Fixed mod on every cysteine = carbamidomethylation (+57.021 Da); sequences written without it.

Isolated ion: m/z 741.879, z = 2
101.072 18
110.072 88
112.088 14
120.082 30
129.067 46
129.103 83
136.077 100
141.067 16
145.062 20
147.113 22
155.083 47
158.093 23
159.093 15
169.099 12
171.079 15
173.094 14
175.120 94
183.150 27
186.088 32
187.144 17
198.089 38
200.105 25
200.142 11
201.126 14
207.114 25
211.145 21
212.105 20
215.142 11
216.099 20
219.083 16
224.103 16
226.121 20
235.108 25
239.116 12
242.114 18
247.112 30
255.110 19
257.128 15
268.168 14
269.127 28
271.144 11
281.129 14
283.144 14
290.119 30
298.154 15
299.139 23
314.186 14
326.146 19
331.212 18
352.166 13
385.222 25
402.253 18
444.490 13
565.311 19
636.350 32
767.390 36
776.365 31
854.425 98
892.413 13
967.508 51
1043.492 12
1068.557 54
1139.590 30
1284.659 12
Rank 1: AGAGSATLSMAYAGVR
Probability correct: 0.99
Molecular formula: C62H103N19O21S
Monoisotopic mass: 1481.7297 Da
Bond coverage: 13 of 15
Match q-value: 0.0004
Residues the ladder does not order: A1-G2, G14-V15
Matched peaks:
101.072 18 a2
110.072 88 ?
112.088 14 immonium R-17
120.082 30 ?
129.067 46 b2
129.103 83 ?
136.077 100 immonium Y
141.067 16 ?
145.062 20 int(GS)
147.113 22 ?
155.083 47 int(AT-18)
158.093 23 y1-17
159.093 15 ?
169.099 12 ?
171.079 15 ?
173.094 14 int(AT)
175.120 94 y1
183.150 27 ?
186.088 32 int(GAG)
187.144 17 int(TL-28)
198.089 38 int(AGS-18)
200.105 25 b3
200.142 11 ?
201.126 14 int(LS)
207.114 25 int(AY-28)
211.145 21 ?
212.105 20 ?
215.142 11 int(TL)
216.099 20 int(AGS)
219.083 16 int(SM)
224.103 16 ?
226.121 20 ?
235.108 25 int(AY)
239.116 12 b4-18
242.114 18 ?
247.112 30 ?
255.110 19 ?
257.128 15 b4
268.168 14 ?
269.127 28 ?
271.144 11 ?
281.129 14 ?
283.144 14 ?
290.119 30 int(SMA)
298.154 15 ?
299.139 23 ?
314.186 14 y3-17
326.146 19 b5-18
331.212 18 y3
352.166 13 ?
385.222 25 y4-17
402.253 18 y4
444.490 13 ?
565.311 19 y5
636.350 32 y6
767.390 36 y7
776.365 31 ?
854.425 98 y8
892.413 13 ?
967.508 51 y9
1043.492 12 ?
1068.557 54 y10
1139.590 30 y11
1284.659 12 ?

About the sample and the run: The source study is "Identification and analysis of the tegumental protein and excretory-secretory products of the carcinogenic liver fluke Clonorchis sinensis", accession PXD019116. Organisms in this study: Rattus norvegicus and Clonorchis sinensis. Enzymatic digestion was performed using trypsin. The measurements were made on LTQ Orbitrap Elite.